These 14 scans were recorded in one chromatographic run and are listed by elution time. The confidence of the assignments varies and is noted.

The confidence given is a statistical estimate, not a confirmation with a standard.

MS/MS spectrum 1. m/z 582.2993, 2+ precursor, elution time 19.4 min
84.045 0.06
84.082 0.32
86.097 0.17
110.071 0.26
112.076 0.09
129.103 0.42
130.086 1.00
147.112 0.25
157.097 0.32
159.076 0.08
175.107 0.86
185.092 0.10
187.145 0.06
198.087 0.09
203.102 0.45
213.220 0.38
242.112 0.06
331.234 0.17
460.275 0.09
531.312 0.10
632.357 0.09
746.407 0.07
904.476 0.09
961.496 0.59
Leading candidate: TTGGTNTAEAIK (confidence 99%)
Matched peaks: immonium E-H2O at 84.045; immonium K-NH3 at 84.082; immonium L/I at 86.097; y(1)-H2O at 129.103; y(1)-NH3 at 130.086; y(1) at 147.112; internal TG at 159.076; a(2) at 175.107; b(2)-H2O at 185.092; b(2) at 203.102; b(3)-H2O at 242.112; y(3) at 331.234; y(4) at 460.275; y(5) at 531.312; y(6) at 632.357; y(7) at 746.407; y(9) at 904.476; y(10) at 961.496

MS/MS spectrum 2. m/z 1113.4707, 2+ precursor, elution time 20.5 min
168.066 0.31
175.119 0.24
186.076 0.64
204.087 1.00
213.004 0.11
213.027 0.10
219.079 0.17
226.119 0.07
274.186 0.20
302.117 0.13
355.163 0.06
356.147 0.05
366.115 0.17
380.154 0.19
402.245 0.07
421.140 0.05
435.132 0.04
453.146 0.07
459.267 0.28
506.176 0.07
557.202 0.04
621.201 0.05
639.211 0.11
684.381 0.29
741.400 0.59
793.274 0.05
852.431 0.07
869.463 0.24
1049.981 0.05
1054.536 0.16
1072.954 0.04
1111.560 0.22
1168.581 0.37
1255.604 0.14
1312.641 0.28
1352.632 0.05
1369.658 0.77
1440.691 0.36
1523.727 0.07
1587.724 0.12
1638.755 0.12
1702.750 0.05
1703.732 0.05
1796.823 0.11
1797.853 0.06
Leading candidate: MAM(+31.99)SADM(+15.99)AGGSGGGQQGPQGQVR (confidence 55%); else M(+31.99)AMSADM(+15.99)AGGSGGGQQGPQGQVR (confidence 35%)
Matched peaks for the first candidate: y(1) at 175.119; internal M(+15.99)A at 219.079; internal PQ at 226.119; y(2) at 274.186; b(3) at 366.115; y(3) at 402.245; internal SADM(+15.99) at 421.140; b(4)-H2O at 435.132; b(4) at 453.146; y(4) at 459.267; b(5)-H2O at 506.176; b(6)-H2O at 621.201; b(6) at 639.211; y(6) at 684.381; y(7) at 741.400; y(8)-NH3 at 852.431; y(8) at 869.463; y(10) at 1054.536; y(11) at 1111.560; y(12) at 1168.581; y(13) at 1255.604; y(14) at 1312.641; y(15)-NH3 at 1352.632; y(15) at 1369.658; y(16) at 1440.691; y(17)-CH4SO at 1523.727; y(17) at 1587.724; y(18)-CH4SO at 1638.755; y(18) at 1702.750; y(20)-CH4SO at 1796.823

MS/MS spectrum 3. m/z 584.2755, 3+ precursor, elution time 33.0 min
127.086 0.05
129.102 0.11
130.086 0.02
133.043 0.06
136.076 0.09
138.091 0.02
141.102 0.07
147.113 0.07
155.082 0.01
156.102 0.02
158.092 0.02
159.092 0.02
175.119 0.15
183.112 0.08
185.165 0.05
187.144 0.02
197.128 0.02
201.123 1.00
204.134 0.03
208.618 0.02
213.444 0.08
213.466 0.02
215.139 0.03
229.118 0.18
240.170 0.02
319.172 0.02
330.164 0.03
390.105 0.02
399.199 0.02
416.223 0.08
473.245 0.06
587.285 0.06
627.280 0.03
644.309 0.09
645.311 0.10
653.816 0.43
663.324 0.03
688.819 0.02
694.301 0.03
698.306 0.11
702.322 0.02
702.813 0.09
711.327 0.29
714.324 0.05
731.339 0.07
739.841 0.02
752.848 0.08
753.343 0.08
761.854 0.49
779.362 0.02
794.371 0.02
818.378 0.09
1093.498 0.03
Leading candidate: DLTN(+0.98)GRFQSSGNGPGSR (confidence 90%)
Matched peaks: internal GP-CO at 127.086; internal GP at 155.082; y(1)-NH3 at 158.092; y(1) at 175.119; internal LT-CO at 187.144; internal LT-H2O at 197.128; a(2) at 201.123; y(4)²⁺ at 208.618; internal LT at 215.139; b(2) at 229.118; y(3) at 319.172; b(3) at 330.164; y(4)-NH3 at 399.199; y(4) at 416.223; y(5) at 473.245; y(6) at 587.285; y(7)-NH3 at 627.280; y(7) at 644.309; y(13)-NH3²⁺ at 645.311; y(13)²⁺ at 653.816; y(14)-H2O²⁺ at 702.322; y(14)-NH3²⁺ at 702.813; y(14)²⁺ at 711.327; y(8)-NH3 at 714.324; y(8) at 731.339; y(15)-H2O²⁺ at 752.848; y(15)-NH3²⁺ at 753.343; y(15)²⁺ at 761.854; y(9) at 818.378; y(11) at 1093.498

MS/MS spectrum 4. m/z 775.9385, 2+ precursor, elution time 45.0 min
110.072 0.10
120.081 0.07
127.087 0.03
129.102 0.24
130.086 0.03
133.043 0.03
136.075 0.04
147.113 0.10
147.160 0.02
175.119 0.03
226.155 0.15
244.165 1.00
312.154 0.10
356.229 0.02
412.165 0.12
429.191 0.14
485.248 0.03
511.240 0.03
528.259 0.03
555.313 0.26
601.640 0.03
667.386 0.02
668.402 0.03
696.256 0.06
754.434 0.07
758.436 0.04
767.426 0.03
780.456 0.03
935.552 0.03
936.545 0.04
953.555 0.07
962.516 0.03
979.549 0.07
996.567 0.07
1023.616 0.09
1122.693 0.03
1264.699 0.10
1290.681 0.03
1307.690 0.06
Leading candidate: C(+57.02)PK(+43.01)VLNKIPVDPK (confidence 85%); else (+43.01)-C(+57.02)PKVLNKIPVDPK (confidence 5%)
Matched peaks for the first candidate: y(1)-H2O at 129.102; y(1)-NH3 at 130.086; a(1) at 133.043; y(1) at 147.113; y(2)-H2O at 226.155; y(2) at 244.165; internal PVD at 312.154; internal LNK at 356.229; b(3)-NH3 at 412.165; b(3) at 429.191; b(4)-NH3 at 511.240; b(4) at 528.259; y(5) at 555.313; y(6) at 668.402; parent-NH3²⁺ at 767.426; b(8)-NH3 at 979.549; b(8) at 996.567; y(9) at 1023.616; y(10) at 1122.693; b(11)-NH3 at 1290.681

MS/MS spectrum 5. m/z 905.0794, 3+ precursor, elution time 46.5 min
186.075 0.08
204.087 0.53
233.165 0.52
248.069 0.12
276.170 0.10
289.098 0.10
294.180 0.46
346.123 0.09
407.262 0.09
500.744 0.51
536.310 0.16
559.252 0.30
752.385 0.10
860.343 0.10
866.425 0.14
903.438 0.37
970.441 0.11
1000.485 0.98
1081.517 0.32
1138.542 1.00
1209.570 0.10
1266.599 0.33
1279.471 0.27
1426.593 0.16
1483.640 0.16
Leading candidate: IFNEMEAHDLGC(+57.02)GAGGGKNSEEIFK selected as M+3 (confidence 30%); else IFN(+0.98)EMEAHDLGC(+57.02)GAGGGKNSEEIFK selected as M+2 (confidence 25%)
Matched peaks for the first candidate: a(2) at 233.165; y(2)-H2O at 276.170; internal C(+57.02)GA at 289.098; y(2) at 294.180; internal SEE at 346.123; y(3) at 407.262; y(4) at 536.310; y(6) at 752.385; y(7) at 866.425

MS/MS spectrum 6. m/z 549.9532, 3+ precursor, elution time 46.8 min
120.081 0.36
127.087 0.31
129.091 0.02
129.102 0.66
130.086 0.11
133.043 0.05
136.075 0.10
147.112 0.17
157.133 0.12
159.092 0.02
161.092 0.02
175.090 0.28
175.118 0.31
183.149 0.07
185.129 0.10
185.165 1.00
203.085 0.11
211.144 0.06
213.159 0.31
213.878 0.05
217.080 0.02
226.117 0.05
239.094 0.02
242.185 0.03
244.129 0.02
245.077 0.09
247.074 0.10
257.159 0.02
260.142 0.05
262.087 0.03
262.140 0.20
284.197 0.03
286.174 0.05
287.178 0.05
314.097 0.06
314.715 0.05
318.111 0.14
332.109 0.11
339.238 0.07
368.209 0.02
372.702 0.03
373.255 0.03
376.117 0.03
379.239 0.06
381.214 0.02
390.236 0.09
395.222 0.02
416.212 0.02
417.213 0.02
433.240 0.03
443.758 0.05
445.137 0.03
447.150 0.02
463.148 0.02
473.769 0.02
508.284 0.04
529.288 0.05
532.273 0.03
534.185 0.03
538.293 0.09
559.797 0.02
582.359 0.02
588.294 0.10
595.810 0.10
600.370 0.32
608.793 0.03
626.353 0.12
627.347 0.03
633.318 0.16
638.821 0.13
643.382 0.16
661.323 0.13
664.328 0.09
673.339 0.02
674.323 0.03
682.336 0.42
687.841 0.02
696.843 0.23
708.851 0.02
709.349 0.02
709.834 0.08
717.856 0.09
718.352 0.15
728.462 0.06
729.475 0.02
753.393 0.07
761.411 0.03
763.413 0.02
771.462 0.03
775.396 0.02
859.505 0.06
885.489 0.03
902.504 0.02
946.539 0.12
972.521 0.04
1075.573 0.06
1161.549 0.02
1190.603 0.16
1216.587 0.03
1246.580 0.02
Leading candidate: no peptide assigned

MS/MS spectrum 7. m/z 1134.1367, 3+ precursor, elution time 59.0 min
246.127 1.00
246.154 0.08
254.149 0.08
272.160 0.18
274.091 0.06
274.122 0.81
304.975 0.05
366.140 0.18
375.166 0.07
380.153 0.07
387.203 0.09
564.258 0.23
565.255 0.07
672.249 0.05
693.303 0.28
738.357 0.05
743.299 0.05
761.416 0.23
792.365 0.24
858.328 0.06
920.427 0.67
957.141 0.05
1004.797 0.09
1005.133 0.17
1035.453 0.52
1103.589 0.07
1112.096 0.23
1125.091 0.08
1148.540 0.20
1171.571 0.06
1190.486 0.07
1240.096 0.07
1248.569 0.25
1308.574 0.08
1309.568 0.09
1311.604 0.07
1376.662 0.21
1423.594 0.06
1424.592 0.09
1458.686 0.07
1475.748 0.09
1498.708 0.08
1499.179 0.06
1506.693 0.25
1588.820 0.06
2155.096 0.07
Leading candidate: GLTFQSGETFKDDC(+57.02)NDC(+57.02)NC(+57.02)LDGAVEC(+57.02)TQR selected as M+3 (confidence 70%); else GLTFQSGETFKDDC(+57.02)NDC(+57.02)N(+0.98)C(+57.02)LDGAVEC(+57.02)TQR selected as M+2 (confidence 15%)
Matched peaks for the first candidate: b(3)-H2O at 254.149; b(3) at 272.160; y(4)-NH3²⁺ at 274.122; y(3)-NH3 at 387.203; y(4) at 564.258; y(5) at 693.303; y(6) at 792.365; y(8) at 920.427; y(9) at 1035.453; y(10) at 1148.540; y(11) at 1308.574; y(11)+i at 1309.568; b(12) at 1311.604

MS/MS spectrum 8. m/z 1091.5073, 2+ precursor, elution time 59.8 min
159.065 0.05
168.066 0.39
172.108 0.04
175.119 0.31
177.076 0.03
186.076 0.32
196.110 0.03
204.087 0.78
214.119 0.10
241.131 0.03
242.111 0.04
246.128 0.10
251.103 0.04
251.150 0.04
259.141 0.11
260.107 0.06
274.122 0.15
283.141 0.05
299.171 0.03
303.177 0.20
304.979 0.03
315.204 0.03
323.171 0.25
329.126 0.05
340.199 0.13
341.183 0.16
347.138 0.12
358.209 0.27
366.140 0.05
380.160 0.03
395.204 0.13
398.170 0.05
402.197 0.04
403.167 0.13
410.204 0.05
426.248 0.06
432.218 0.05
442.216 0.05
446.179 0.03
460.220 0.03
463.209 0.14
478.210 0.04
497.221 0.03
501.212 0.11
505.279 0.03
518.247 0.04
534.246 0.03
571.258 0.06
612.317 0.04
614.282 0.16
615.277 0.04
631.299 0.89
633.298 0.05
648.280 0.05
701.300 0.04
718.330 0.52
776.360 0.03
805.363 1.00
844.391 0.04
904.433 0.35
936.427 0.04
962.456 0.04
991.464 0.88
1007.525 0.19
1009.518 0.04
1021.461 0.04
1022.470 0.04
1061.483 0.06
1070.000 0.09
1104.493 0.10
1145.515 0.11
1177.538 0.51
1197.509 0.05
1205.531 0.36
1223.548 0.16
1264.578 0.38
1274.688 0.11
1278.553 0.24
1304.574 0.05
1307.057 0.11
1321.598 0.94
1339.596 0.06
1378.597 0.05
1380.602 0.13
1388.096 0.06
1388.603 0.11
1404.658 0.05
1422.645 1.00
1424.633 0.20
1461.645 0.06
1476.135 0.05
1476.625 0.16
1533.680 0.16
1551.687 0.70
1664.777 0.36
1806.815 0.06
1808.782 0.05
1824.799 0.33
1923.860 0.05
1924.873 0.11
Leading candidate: K(+43.01)SVC(+57.02)LETGSWSVSSPAC(+57.02)QR (confidence 75%); else (+43.01)-KSVC(+57.02)LETGSWSVSSPAC(+57.02)QR (confidence 15%)
Matched peaks for the first candidate: y(1) at 175.119; b(2)-H2O at 241.131; b(2)-NH3 at 242.111; internal C(+57.02)L-CO at 246.128; b(2) at 259.141; internal VC(+57.02) at 260.107; internal C(+57.02)L at 274.122; y(2) at 303.177; internal PAC(+57.02) at 329.126; b(3)-H2O at 340.199; b(3)-NH3 at 341.183; internal SVC(+57.02) at 347.138; b(3) at 358.209; internal C(+57.02)LE at 403.167; y(3)-NH3 at 446.179; internal SVC(+57.02)L at 460.220; y(3) at 463.209; b(4)-NH3 at 501.212; y(4) at 534.246; y(5) at 631.299; y(6)-NH3 at 701.300; y(6) at 718.330; b(14)²⁺ at 776.360; y(7) at 805.363; b(7)-NH3 at 844.391; y(8) at 904.433; y(9) at 991.464; y(10) at 1177.538; y(11) at 1264.578; y(12)-NH3 at 1304.574; y(12) at 1321.598; y(13) at 1422.645; y(15) at 1664.777; y(16) at 1824.799; y(17) at 1923.860; y(17)+i at 1924.873

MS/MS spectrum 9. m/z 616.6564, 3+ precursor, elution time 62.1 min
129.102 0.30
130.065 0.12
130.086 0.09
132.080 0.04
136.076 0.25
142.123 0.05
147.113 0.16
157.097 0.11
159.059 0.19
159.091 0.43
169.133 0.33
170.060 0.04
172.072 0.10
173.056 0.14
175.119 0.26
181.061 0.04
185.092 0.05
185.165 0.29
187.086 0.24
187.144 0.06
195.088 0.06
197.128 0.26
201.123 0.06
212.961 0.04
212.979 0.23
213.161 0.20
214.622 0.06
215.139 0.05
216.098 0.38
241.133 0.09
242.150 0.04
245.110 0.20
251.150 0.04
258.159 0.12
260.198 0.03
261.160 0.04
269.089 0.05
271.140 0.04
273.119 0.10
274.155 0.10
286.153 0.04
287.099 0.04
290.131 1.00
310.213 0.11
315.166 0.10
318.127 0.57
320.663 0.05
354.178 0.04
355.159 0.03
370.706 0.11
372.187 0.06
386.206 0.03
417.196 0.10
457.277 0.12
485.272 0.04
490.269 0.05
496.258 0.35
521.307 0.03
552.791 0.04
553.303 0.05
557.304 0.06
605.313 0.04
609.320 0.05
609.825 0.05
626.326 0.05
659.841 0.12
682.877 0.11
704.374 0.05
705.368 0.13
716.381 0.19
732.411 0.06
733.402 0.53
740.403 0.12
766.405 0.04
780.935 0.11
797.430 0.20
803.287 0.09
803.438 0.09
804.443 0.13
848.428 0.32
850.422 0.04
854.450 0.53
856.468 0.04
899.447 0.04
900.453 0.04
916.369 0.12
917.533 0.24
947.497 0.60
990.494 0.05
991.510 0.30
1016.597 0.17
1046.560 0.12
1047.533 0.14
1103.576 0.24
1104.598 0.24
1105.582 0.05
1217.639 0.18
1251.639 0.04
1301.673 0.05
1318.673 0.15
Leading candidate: DGNPVIFLHGGPGGGISPR selected as M+1 (confidence 99%)
Matched peaks: internal GGG at 172.072; b(2) at 173.056; y(1) at 175.119; b(3)-H2O at 269.089; b(3) at 287.099; internal PVI at 310.213; internal GGIS at 315.166; y(8)²⁺ at 370.706; y(11)²⁺ at 496.258; y(12)²⁺ at 552.791; y(13)²⁺ at 626.326; b(14)²⁺ at 659.841; y(14)²⁺ at 682.877; y(15)²⁺ at 732.411; y(8) at 740.403; y(16)²⁺ at 780.935; y(9) at 797.430; y(10) at 854.450; b(8) at 856.468; y(11) at 991.510; y(12) at 1104.598; b(14) at 1318.673

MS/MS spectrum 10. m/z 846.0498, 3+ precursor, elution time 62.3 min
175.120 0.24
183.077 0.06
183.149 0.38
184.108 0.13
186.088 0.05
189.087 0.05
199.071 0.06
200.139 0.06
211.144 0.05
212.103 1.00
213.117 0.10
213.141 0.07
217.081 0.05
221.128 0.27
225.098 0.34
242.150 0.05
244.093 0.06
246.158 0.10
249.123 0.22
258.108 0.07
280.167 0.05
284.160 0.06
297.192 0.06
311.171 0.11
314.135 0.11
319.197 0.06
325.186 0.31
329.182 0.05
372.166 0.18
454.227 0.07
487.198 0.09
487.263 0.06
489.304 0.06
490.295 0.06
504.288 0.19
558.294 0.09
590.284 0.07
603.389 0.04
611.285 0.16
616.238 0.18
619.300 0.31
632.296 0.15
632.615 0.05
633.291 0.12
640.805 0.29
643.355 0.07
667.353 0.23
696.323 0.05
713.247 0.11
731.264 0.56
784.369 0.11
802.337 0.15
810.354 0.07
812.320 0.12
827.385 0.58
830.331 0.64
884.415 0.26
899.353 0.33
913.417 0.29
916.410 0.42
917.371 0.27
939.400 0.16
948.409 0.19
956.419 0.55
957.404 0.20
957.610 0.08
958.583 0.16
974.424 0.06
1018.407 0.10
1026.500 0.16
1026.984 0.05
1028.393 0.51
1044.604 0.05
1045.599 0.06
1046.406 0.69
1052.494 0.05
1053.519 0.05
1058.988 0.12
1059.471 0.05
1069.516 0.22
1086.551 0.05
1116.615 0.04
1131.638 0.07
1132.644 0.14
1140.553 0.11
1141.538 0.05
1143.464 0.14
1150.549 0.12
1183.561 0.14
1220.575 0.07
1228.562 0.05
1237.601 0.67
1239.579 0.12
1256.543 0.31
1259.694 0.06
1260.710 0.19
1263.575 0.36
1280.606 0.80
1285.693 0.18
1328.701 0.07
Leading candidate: SHFDEDVSEPIPNIEC(+57.02)YSK(+43.01)AR (confidence 90%)
Matched peaks: y(1) at 175.120; internal PI-CO at 183.149; internal PN-CO at 184.108; internal SE-CO at 189.087; internal SE-H2O at 199.071; internal PI at 211.144; internal PN at 212.103; internal SE at 217.081; b(2) at 225.098; y(2) at 246.158; internal SEP at 314.135; internal IPN at 325.186; b(3) at 372.166; internal PNIE at 454.227; b(4) at 487.198; y(4)-NH3 at 487.263; y(4) at 504.288; b(5) at 616.238; y(10)-NH3²⁺ at 632.296; y(10)²⁺ at 640.805; y(5) at 667.353; b(6)-H2O at 713.247; b(6) at 731.264; a(7) at 802.337; y(6)-NH3 at 810.354; b(7)-H2O at 812.320; y(6) at 827.385; b(7) at 830.331; b(8)-H2O at 899.353; b(8) at 917.371; y(7)-NH3 at 939.400; y(7) at 956.419; a(9) at 1018.407; b(9)-H2O at 1028.393; b(9) at 1046.406; y(8)-NH3 at 1052.494; y(8) at 1069.516; b(10) at 1143.464; y(9) at 1183.561; b(11) at 1256.543; y(10)-NH3 at 1263.575; y(10) at 1280.606

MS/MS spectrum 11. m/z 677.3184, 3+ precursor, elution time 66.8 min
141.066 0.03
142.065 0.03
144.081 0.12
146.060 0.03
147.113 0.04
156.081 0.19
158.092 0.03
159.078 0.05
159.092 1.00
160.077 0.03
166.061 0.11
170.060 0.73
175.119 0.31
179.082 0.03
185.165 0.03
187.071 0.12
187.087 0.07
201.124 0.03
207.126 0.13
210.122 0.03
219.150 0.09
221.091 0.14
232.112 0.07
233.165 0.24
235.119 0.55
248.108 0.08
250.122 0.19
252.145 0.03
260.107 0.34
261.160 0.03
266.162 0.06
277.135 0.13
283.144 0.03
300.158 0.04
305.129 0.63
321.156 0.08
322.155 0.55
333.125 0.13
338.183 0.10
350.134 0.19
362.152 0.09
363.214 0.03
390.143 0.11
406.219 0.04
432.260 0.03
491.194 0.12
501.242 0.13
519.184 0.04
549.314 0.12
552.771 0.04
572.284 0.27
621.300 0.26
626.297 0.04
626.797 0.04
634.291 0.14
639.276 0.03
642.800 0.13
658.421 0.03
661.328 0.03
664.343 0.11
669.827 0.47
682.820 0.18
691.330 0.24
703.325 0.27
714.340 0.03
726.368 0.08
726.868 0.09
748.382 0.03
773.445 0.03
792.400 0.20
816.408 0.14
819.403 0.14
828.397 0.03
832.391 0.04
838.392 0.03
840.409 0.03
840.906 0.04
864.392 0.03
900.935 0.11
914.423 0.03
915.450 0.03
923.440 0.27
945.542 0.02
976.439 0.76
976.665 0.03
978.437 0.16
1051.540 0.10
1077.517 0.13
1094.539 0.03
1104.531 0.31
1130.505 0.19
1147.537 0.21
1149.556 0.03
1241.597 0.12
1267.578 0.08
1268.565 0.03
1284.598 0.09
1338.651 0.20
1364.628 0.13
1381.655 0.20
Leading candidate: no confident match

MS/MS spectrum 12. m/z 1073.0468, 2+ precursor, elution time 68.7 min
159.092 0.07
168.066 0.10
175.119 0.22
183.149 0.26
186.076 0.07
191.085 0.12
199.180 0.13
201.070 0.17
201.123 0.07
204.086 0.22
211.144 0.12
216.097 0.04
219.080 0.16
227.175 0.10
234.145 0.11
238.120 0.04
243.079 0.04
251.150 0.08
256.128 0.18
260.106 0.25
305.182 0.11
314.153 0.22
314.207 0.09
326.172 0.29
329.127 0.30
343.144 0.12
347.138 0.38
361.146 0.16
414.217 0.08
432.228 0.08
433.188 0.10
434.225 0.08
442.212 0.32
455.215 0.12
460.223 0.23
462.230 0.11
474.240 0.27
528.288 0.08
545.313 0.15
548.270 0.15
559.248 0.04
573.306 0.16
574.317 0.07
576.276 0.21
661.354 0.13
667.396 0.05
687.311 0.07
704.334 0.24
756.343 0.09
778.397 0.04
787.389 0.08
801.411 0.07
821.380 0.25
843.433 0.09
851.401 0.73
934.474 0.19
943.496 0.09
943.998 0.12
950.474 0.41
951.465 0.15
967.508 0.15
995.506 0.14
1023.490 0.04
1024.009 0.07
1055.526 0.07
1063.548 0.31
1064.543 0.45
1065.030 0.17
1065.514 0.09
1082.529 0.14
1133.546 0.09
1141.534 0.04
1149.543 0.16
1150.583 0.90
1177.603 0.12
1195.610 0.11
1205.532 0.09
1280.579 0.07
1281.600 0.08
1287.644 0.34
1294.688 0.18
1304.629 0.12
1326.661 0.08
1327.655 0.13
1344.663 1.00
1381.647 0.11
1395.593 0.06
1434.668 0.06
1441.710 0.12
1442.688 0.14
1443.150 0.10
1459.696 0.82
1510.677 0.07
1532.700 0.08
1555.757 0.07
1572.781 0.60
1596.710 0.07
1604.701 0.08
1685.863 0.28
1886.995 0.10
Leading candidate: VC(+57.02)SLLLDGHSLVFQNTGER (confidence 75%)
Matched peaks: y(1) at 175.119; internal LL-CO at 199.180; internal SL at 201.123; internal NT at 216.097; internal LL at 227.175; b(2) at 260.106; internal SLL at 314.207; b(3)-H2O at 329.127; b(3) at 347.138; a(4) at 432.228; b(4)-H2O at 442.212; b(4) at 460.223; y(4) at 462.230; internal C(+57.02)SLL at 474.240; a(5) at 545.313; y(5)-NH3 at 559.248; b(5) at 573.306; y(5) at 576.276; y(6)-NH3 at 687.311; y(6) at 704.334; b(7) at 801.411; y(15)²⁺ at 843.433; y(7) at 851.401; y(17)-H2O²⁺ at 934.474; y(17)²⁺ at 943.496; y(17)²⁺+i at 943.998; y(8) at 950.474; a(9) at 967.508; b(9) at 995.506; y(9) at 1063.548; parent-NH3²⁺ at 1064.543; b(10) at 1082.529; y(10)-NH3 at 1133.546; y(10) at 1150.583; b(11)-H2O at 1177.603; b(11) at 1195.610; y(11) at 1287.644; b(12) at 1294.688; y(12)-H2O at 1326.661; y(12)-NH3 at 1327.655; y(12) at 1344.663; y(13) at 1459.696; y(14)-NH3 at 1555.757; y(14) at 1572.781; y(15) at 1685.863

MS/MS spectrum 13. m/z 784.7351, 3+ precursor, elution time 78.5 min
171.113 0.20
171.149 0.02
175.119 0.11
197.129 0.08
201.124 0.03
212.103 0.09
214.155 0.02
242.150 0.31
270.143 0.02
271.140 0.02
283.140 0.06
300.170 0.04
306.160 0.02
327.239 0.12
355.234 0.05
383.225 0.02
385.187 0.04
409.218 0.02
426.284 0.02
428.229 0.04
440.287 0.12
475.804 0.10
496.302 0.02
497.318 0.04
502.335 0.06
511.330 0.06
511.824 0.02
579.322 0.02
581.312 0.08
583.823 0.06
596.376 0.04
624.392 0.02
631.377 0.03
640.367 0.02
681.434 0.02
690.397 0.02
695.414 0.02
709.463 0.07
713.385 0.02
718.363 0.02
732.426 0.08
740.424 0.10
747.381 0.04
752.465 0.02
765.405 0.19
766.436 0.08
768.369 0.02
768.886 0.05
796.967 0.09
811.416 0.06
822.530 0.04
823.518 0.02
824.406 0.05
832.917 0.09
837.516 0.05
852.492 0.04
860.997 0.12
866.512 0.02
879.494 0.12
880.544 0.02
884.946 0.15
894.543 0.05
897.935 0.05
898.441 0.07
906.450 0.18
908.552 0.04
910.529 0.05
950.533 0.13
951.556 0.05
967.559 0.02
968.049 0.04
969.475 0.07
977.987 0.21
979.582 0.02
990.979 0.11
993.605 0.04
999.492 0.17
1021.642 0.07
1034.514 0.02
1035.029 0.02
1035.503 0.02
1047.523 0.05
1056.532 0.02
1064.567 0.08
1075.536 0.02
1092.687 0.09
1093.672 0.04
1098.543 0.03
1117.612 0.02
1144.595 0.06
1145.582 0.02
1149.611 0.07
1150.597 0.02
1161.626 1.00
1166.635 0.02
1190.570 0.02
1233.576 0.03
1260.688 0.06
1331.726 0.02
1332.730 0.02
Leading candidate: LGAIWFQTNK(+43.01)NRDWGIFSR (confidence 85%)
Matched peaks: b(2) at 171.113; y(1) at 175.119; a(3) at 214.155; b(3) at 242.150; a(4) at 327.239; b(4) at 355.234; y(3) at 409.218; internal GAIW at 428.229; y(5) at 579.322; y(11)²⁺ at 718.363; y(6) at 765.405; y(12)²⁺ at 768.886; y(13)-NH3²⁺ at 824.406; y(13)²⁺ at 832.917; y(14)-NH3²⁺ at 897.935; y(14)-NH3²⁺+i at 898.441; y(14)²⁺ at 906.450; y(15)-NH3²⁺ at 990.979; y(15)²⁺ at 999.492; y(16)-NH3²⁺ at 1047.523

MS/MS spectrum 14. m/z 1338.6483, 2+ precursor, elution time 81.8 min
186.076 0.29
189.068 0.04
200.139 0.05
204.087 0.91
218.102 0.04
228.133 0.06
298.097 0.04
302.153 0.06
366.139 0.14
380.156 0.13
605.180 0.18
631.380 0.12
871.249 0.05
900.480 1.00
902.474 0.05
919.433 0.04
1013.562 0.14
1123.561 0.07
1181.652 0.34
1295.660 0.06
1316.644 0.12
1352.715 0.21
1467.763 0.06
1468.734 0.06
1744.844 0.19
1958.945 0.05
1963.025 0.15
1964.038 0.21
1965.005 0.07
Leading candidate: GMLLNGMDVNYDGNPALPGDELLTR selected as M+1 (confidence 85%)
Matched peaks: b(2) at 189.068; internal LN-CO at 200.139; internal LN at 228.133; b(3) at 302.153; y(5) at 631.380; y(8) at 900.480; y(9) at 1013.562; y(11) at 1181.652; y(13) at 1352.715; y(16) at 1744.844; y(18) at 1958.945

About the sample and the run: The sample originates from Dreissena polymorpha. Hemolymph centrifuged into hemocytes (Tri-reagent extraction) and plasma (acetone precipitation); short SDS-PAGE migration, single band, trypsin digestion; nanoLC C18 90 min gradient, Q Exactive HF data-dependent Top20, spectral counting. Enzyme used for proteolysis: trypsin. The peptides were measured on Q Exactive HF.